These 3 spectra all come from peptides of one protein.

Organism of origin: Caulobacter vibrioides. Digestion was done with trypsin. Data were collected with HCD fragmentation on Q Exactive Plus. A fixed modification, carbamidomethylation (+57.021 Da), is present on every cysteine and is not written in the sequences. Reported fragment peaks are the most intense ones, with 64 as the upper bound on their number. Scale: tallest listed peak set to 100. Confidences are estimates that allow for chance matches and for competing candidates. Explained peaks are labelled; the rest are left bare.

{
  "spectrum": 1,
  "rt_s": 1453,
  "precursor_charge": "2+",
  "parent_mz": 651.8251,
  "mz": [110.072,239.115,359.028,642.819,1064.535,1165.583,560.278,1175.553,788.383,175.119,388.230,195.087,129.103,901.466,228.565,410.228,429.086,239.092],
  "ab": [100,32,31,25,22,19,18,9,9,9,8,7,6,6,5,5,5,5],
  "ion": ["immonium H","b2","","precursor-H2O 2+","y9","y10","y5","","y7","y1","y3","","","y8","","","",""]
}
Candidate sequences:
1. HTYLLDGDNVR - 99%

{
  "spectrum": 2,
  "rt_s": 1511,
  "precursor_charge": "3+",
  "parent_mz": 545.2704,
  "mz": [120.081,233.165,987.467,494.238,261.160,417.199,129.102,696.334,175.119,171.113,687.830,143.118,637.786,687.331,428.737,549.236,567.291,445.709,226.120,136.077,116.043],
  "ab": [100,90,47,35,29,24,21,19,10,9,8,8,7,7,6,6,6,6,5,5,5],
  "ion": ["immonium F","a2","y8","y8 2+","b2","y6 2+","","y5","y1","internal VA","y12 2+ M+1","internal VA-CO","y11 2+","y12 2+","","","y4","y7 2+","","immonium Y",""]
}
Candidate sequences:
1. FIVADTPGHEQYTR - 99%

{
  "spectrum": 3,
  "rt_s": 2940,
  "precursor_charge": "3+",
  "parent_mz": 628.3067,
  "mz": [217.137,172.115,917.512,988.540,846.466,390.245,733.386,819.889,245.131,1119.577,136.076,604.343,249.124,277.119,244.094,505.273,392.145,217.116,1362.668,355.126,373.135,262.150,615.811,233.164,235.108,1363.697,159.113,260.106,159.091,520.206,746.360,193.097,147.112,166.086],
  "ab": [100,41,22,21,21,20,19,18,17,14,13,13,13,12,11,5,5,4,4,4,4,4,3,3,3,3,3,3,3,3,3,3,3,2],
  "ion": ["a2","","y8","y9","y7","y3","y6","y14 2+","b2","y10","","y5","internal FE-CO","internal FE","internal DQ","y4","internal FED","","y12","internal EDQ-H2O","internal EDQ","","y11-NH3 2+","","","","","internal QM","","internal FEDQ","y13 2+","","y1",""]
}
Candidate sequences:
1. MIFEDQMAALEVDSRK - 99%

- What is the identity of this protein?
  Multifunctional fusion protein (cysC, A0A0H3C9Q7).

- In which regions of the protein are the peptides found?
  MIFEDQMAALEVDSRK (50-65), FIVADTPGHEQYTR (106-119), HTYLLDGDNVR (490-500).

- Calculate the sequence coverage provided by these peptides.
  Coverage: 41 of 635 residues, 6%.